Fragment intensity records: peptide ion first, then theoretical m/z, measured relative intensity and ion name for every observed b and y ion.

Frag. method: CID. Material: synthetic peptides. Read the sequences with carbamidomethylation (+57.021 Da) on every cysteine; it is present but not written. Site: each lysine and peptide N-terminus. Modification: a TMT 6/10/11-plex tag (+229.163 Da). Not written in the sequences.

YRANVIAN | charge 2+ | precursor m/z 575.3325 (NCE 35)
204.098 40 y2
317.182 20 y3
367.711 60 b4^2
393.234 50 b1
416.250 30 y4
417.245 150 b5^2
473.787 899 b6^2
509.306 999 b7^2
530.293 310 y5
549.335 170 b2
601.330 10 y6
620.372 20 b3
734.415 40 b4
757.432 10 y7
833.483 110 b5
946.567 170 b6
1017.604 130 b7

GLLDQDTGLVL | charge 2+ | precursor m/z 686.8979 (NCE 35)
231.170 200 y2
1029.541 300 b8
1142.625 999 b9

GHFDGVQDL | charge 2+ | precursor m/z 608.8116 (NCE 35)
343.677 20 b4^2
372.187 80 b5^2
375.187 40 y3
421.722 120 b6^2
424.251 40 b2
465.719 20 y8^2
485.751 320 b7^2
531.277 20 y5
543.264 999 b8^2
571.319 50 b3
646.304 10 y6
686.346 70 b4
743.367 20 b5
793.373 20 y7
842.436 250 b6
970.494 20 b7

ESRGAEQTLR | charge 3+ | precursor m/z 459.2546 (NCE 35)
175.119 250 y1
288.203 90 y2
301.677 160 b3^2
323.680 20 y5^2
330.187 40 b4^2
359.213 380 b1
365.706 60 b5^2
389.251 120 y3
430.227 310 b6^2
446.245 190 b2
465.759 10 y8^2
494.256 230 b7^2
509.275 999 y9^2
517.309 250 y4
544.780 659 b8^2
601.322 649 b9^2
602.346 100 b3
646.352 110 y5
659.367 20 b4
717.389 40 y6
730.405 10 b5
774.410 120 y7
1088.553 10 b8

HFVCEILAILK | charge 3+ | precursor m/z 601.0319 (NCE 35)
376.276 629 y1
451.723 110 b5^2
489.360 420 y2
508.265 470 b6^2
564.807 659 b7^2
613.366 20 b3
656.868 999 b9^2
673.481 120 y4
713.410 879 b10^2
786.565 60 y5
902.439 10 b5
1015.523 10 b6